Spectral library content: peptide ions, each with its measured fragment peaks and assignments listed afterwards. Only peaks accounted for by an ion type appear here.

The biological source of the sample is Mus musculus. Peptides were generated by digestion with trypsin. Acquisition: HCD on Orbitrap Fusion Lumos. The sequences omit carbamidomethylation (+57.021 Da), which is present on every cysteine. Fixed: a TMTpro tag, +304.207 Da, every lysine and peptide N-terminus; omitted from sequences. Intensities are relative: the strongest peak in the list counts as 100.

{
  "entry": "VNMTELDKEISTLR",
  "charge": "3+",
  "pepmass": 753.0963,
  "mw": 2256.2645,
  "MZ": [102.055, 175.119, 288.203, 305.215, 376.289, 404.283, 476.284, 490.326, 518.325, 575.858, 589.369, 649.368, 747.427, 750.420, 834.963, 835.467, 879.461, 1042.069, 1042.573, 1107.575, 1150.714, 1854.012],
  "abundance": [22, 100, 26, 86, 37, 90, 27, 32, 39, 82, 39, 23, 40, 20, 38, 47, 32, 27, 39, 56, 41, 20],
  "assignment": ["imm E", "y1", "y2", "intact tag", "a1", "b1", "y4", "a2", "b2", "y7(2+)", "y5", "b3", "precursor-17(3+)", "b4", "b9(2+)", "b9(2+) 13C", "b5", "b13(2+)", "b13(2+) 13C", "b7", "y7", "y13"]
}
Confidence: 99%

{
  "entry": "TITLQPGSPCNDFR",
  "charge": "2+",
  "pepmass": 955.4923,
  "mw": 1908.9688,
  "MZ": [175.119, 258.092, 305.215, 322.188, 406.262, 487.163, 491.353, 519.347, 620.393, 715.468, 733.482, 791.319, 808.340, 861.538, 946.479, 1032.422, 1049.448, 1160.484, 1177.506, 1290.585, 1391.636, 1504.731],
  "abundance": [34, 8, 25, 100, 39, 18, 12, 31, 57, 15, 35, 10, 20, 59, 12, 14, 97, 15, 13, 16, 23, 22],
  "assignment": ["y1", "PC internal", "intact tag", "y2", "b1", "PCND internal", "a2", "b2", "b3", "b4-18", "b4", "y6-17", "y6", "b5", "precursor-18(2+)", "y9-17", "y9", "y10-17", "y10", "y11", "y12", "y13"]
}
Confidence: 99%